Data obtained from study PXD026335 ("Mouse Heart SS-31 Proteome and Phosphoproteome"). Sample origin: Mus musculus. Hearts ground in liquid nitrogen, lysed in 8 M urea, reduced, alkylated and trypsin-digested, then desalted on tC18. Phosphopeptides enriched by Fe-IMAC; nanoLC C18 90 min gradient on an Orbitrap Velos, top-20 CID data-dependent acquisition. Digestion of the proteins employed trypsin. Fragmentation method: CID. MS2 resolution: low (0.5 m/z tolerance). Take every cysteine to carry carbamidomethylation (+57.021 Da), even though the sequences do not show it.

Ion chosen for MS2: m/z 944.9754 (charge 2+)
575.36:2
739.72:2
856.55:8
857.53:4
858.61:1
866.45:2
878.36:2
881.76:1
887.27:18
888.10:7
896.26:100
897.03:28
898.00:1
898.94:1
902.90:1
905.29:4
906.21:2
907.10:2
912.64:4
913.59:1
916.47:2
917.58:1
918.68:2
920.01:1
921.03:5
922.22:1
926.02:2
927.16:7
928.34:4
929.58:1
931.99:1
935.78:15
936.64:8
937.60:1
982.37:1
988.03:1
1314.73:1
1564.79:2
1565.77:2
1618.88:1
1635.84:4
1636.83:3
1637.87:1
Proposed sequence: unassigned
Precursor neutral mass: 1887.936 Da